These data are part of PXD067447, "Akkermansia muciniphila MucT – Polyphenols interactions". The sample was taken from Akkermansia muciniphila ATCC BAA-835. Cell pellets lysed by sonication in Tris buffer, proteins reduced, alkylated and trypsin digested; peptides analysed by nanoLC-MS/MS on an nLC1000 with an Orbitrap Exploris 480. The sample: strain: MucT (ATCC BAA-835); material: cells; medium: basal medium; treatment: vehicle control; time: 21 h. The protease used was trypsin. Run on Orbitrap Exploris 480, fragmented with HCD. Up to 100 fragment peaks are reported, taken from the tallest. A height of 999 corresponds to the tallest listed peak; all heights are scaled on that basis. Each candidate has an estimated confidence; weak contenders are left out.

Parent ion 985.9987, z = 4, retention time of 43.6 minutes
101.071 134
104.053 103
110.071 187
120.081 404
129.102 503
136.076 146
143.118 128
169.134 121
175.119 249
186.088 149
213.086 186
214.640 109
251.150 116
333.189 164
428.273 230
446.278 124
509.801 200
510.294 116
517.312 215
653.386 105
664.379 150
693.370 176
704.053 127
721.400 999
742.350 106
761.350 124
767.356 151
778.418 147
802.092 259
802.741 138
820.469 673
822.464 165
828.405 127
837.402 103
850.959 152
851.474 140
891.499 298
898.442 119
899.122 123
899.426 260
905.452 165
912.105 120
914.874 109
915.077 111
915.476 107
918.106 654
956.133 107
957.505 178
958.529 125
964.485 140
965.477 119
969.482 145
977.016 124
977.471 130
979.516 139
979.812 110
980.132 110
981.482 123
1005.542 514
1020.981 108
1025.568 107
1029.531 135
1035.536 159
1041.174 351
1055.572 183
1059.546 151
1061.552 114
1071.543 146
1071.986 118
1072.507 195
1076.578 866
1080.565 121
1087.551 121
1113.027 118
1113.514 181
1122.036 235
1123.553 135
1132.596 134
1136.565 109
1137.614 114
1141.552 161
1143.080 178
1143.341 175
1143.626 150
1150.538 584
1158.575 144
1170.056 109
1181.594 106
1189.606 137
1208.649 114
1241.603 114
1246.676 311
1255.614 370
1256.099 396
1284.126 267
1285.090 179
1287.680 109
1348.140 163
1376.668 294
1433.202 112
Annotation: 101.071 is Q immonium, 110.071 is H immonium, 120.081 is F immonium, 175.119 is y1, 186.088 is int(GQ), 333.189 is y3, 446.278 is y4, 517.312 is y5, 664.379 is y6, 721.400 is y7, 767.356 is b22 3+, 778.418 is b8, 820.469 is y8, 837.402 is b24 3+, 891.499 is y9, 918.106 is b27 3+, 969.482 is b18 2+, 979.812 is y29 3+, 981.482 is precursor-H2O 4+, 1005.542 is y10, 1020.981 is b19 2+, 1041.174 is b31 3+, 1059.546 is y11-NH3, 1076.578 is y11, 1113.027 is b21-H2O 2+, 1113.514 is b21-NH3 2+, 1122.036 is b21 2+, 1136.565 is y24-NH3 2+, 1150.538 is b22 2+, 1246.676 is y13, 1255.614 is b24 2+, 1284.126 is b25 2+, 1348.140 is b26 2+, 1376.668 is b27 2+, 1433.202 is b28 2+
Candidate peptides:
- KGSITPGHPEFRDTEGVECTTGPLGQGIANAVGFALSAR, probability 99%
Modified residues: none | Backbone bonds with an ion: 20 of 38 | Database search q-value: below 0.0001 | From protein: Transketolase (Amuc_0530, B2UNZ8) | Precursor neutral mass: 3939.966 Da | Order taken from the database: K1-H8, P9-E10, F11-E18, P23-L24, S37-A38